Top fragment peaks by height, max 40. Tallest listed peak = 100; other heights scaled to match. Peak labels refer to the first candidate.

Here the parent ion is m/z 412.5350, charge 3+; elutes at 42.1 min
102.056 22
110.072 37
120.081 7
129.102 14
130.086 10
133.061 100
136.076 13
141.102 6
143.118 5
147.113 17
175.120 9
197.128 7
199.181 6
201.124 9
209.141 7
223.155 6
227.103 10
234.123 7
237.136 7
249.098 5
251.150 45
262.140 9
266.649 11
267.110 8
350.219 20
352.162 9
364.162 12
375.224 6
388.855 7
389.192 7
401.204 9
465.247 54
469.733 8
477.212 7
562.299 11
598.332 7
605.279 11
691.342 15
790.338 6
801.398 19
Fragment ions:
y1: 147.113
y2: 262.140
y3: 375.224
y5: 605.279
y7: 801.398
y7^2: 401.204
y8^2: 469.733
y10^3: 388.855
y1-H2O: 129.102
y1-NH3: 130.086
a2: 141.102
int PEH: 364.162
E immonium: 102.056
H immonium: 110.072
y10^3 13C: 389.192
Assignment: APEHPVDDIDK (near certain)
PTMs: none
Molecular formula: C53H82N14O20
Error: +0.2 ppm
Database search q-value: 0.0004
Order not shown by the fragments: P2-E3, P5-V6

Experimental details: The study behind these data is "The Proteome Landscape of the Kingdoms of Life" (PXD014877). Proteolysis was carried out with trypsin. Measured on Q Exactive (HCD).